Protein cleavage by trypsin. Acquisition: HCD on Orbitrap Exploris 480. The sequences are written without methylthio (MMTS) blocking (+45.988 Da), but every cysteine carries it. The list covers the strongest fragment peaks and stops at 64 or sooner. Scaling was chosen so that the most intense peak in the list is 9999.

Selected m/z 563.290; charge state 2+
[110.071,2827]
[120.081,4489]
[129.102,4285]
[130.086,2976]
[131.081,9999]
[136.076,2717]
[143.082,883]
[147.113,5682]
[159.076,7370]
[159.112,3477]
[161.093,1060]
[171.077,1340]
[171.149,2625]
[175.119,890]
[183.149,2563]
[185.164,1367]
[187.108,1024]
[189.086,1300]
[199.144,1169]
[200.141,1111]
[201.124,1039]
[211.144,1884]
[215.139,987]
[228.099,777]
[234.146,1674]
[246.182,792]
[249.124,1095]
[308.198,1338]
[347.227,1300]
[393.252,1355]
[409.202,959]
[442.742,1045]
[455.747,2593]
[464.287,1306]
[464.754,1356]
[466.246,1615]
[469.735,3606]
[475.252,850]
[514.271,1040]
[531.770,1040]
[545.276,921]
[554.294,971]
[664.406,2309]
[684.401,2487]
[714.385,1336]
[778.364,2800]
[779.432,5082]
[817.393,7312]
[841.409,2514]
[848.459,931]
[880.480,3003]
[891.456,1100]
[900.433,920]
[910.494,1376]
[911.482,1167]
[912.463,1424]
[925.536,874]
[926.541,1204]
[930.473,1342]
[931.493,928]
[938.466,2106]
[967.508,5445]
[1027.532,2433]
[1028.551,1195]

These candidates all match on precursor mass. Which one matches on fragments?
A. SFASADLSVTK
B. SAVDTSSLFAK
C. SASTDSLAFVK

Answer: C
How many b and y ions does each candidate match? 2 for A, 3 for B and 9 for C.

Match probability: 90%
Fragment ions:
- 120.081: Imm-F
- 129.102: y1-H2O
- 130.086: y1-NH3
- 131.081: a2
- 147.113: y1
- 159.076: b2
- 228.099: b3-H2O
- 246.182: y2
- 393.252: y3
- 464.287: y4
- 475.252: y9-H2O++
- 554.294: p-H2O++
- 664.406: y6
- 779.432: y7
- 880.480: y8
- 967.508: y9